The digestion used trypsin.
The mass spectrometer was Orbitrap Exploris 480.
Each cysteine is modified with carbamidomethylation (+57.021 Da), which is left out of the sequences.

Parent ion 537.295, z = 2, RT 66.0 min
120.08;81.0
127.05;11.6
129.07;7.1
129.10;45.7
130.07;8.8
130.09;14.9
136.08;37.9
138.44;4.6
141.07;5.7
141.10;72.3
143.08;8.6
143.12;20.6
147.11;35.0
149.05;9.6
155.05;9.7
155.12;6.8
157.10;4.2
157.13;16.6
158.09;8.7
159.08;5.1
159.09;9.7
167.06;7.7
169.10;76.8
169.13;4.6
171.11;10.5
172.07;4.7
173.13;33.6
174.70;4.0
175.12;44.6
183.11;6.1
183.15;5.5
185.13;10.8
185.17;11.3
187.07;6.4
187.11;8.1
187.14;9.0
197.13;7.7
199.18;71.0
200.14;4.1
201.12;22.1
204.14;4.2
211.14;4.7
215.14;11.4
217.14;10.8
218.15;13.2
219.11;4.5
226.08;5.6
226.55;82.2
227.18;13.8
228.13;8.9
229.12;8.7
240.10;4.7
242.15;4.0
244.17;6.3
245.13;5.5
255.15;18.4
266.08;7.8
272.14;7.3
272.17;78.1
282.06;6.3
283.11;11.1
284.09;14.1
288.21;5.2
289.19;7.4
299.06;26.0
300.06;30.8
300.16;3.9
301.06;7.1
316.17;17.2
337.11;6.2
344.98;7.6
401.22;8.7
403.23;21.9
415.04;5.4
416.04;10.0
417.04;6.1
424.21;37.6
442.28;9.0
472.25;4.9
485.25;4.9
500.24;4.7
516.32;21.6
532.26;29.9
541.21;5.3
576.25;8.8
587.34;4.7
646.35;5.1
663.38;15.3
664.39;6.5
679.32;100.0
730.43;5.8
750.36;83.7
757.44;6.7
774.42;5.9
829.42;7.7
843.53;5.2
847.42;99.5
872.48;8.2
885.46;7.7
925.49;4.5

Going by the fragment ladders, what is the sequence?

The precursor appears at m/z 537.295 with charge 2+; its neutral mass is 1072.575 Da.

We read the y series from the C-terminus, starting from water plus a proton (19.018):
y1 175.12: +156.10 = R
y2 272.17: +97.05 = P
y3 401.22: +129.05 = E
y4 532.26: +131.04 = M
y5 679.32: +147.06 = F
y6 750.36: +71.04 = A
y7 847.42: +97.06 = P
Remaining mass between the last y ion and MH+: 226.16 = tentatively L/I + L/I

The steps fix [226.16 Da]PAFMEPR, where a mass stands for residues that they leave open.

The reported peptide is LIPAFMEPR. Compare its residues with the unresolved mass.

226.16 = LI (calculated 226.168)
Whole peptide: calculated 1072.574 Da, measured 1072.575.

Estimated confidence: firm, 99%
Fragment matches: imm F 120.08, y1-17 158.09, y1 175.12, a2 199.18, b2 227.18, y2-17 255.15, y2 272.17, internal PAF 316.17, y3 401.22, y7^2 424.21, y4 532.26, internal PAFME 576.25, y5 679.32, y6 750.36, y7 847.42